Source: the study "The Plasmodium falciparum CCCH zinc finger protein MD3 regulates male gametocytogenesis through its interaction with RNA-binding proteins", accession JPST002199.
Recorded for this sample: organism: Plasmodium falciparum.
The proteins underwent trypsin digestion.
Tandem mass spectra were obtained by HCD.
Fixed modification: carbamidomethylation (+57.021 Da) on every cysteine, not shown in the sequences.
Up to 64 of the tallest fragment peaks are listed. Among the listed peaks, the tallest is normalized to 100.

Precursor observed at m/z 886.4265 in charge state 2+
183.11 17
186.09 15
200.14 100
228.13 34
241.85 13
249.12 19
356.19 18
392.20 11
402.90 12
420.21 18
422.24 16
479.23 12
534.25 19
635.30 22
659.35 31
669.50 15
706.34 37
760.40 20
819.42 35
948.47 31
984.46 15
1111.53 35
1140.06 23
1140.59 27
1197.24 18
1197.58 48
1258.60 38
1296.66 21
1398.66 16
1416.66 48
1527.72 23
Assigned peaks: 200.14 is a2; 1416.66 is y13; 1258.60 is y11; 706.34 is y7; 819.42 is y8; 1111.53 is y10; 228.13 is b2; 948.47 is y9; 635.30 is y6; 249.12 is int TF; 534.25 is y5; 356.19 is b3; 420.21 is y4; 1398.66 is y13-H2O; 186.09 is int QG
ID: NLQGTFYEIATNASDK - almost certain, 99%
Modified residues: none
Chemical formula: C77H118N20O28
Calculated mass: 1770.8424 Da
Share of listed intensity explained: 60%
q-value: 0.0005
Order not shown by the fragments: N1-L2, G4-T5, A13-K16